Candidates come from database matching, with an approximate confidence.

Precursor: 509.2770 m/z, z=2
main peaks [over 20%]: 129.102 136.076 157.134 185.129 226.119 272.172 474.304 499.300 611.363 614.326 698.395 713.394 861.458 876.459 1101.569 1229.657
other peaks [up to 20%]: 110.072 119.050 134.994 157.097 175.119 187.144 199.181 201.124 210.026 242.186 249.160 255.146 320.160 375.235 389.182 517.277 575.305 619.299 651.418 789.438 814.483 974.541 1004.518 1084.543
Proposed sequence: (carb)-IYSHVISR (prob. 0.85); else anything else (prob. 0.15)
Theoretical neutral mass: 1016.5403 Da | Share of listed intensity explained: 38% | Backbone bonds with an ion: 6 of 7 | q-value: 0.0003 | From protein: CTP synthase 2 (URA8, P38627) | Residues: 93-100 | Observed mass: 1016.539 Da
Identified fragments: 110.072 is imm. H; 129.102 is a1; 136.076 is imm. Y; 157.097 is b1; 175.119 is y1; 320.160 is b2; 375.235 is y3; 389.182 is b3-H2O; 474.304 is y4; 611.363 is y5; 698.395 is y6; 861.458 is y7

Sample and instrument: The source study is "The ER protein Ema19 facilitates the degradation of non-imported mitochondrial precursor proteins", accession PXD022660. The study covers Chlamydomonas reinhardtii and Saccharomyces cerevisiae. Sample details: material: cell lysate; medium: full medium with 2% glucose; extract: GFP-Trap co-immunoprecipitation, on-bead tryptic digest. The digesting enzyme was trypsin. The mass spectrometer used for acquisition was Q Exactive HF. Multiply charged fragments may be listed at their singly charged m/z, since the data were charge-deconvoluted.